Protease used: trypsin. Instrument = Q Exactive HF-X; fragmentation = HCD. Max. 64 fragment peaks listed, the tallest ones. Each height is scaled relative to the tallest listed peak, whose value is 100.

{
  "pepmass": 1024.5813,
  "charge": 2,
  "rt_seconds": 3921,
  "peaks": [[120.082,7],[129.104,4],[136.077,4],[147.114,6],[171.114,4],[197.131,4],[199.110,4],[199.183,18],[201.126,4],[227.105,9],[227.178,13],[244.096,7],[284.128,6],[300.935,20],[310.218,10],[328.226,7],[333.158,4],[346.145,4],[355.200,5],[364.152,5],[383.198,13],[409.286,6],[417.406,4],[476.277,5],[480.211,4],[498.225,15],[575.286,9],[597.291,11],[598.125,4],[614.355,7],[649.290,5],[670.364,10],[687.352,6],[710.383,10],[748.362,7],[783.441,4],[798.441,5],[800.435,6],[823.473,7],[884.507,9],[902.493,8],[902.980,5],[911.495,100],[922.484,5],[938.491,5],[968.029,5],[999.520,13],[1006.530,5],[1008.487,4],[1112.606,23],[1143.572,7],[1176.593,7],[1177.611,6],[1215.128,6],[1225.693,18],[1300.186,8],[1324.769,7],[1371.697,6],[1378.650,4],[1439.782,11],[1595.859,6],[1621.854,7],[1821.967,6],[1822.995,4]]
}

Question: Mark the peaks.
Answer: y1 +K (147.114) | y4 +DTL (476.277) | y6 +GH (670.364) | y7 +I (783.441) | y8 +T (884.507) | y9 +D (999.520) | y10 +L (1112.606) | y11 +I (1225.693) | y12 +V (1324.769) | y13 +D (1439.782) | y15 +GV (1595.859) | y15^2 (798.441) | y17 +PE (1821.967) | y17^2 (911.495) | y18^2 +I (968.029) | b2 +II (227.178) | b8 (823.473) | y1-H2O (129.104) | y17-H2O^2 (902.493) | y17-NH3^2 (902.980) | a2 (199.183) | internal-IG (171.114) | internal-PE-CO (199.110) | internal-PE (227.105) | internal-PEG (284.128) | internal-PEGV (383.198) | internal-PEGVD (498.225) | internal-PEGVDV (597.291)

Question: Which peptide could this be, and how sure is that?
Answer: IIPEGVDVILDTIGHDTLK (prob. 0.99)

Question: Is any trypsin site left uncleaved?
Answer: It has none.

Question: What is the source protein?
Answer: Quinone oxidoreductase (C122C_1594, A0ABP2B8H6, Leuconostoc gasicomitatum), residues 201 to 219; it is shared, with other genes numbering 1.

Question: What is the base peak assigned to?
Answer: Peak m/z 911.495 -> y17^2: the last 17 residues (PEGVDVILDTIGHDTLK), charge 2+.

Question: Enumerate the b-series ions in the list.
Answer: b2 and b8.